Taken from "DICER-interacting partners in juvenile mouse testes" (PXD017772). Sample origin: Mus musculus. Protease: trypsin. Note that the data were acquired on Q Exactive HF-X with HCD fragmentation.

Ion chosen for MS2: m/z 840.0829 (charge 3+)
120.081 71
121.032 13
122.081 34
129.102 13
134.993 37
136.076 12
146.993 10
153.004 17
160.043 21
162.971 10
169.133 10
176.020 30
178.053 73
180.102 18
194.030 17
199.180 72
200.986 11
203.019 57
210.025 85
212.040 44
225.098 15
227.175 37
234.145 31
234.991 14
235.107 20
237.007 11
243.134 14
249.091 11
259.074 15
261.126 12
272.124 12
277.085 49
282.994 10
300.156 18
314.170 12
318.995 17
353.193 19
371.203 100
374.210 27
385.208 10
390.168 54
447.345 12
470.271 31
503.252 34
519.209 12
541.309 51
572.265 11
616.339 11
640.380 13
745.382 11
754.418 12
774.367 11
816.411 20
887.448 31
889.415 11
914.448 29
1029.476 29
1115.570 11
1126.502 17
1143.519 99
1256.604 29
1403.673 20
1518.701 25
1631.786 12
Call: LLM(ox)ELEAALDFINDC(cam)NVAVHSK, confident, 99%
PTMs: oxidation on M3 and carbamidomethylation on C15; Precursor error: +1.0 ppm; Explained intensity: 65%; Bond coverage: 19 of 21; Protein match: Endoribonuclease Dicer (Dicer1, Q8R418); Location: 270-291; Species: Mus musculus; Measured neutral mass: 2517.227 Da; Stretches of unproven order: S21-K22
Peak assignments: immonium F at 120.081; y1-H2O at 129.102; a2 at 199.180; int HS at 225.098; b2 at 227.175; y2 at 234.145; int EL at 243.134; int M(ox)E-CO at 249.091; int M(ox)E-H2O at 259.074; int LM(ox) at 261.126; int EAA at 272.124; int M(ox)E at 277.085; int ALD at 300.156; int LEA at 314.170; y3-H2O at 353.193; y3 at 371.203; b3 at 374.210; int LEAA at 385.208; int LM(ox)E at 390.168; y4 at 470.271; b4 at 503.252; int M(ox)ELE at 519.209; y5 at 541.309; y10++ at 572.265; b5 at 616.339; y6 at 640.380; b6 at 745.382; y7 at 754.418; b7 at 816.411; b8 at 887.448; y8 at 914.448; y9 at 1029.476; b10 at 1115.570; y10-NH3 at 1126.502; y10 at 1143.519; y11 at 1256.604; y12 at 1403.673; y13 at 1518.701; y14 at 1631.786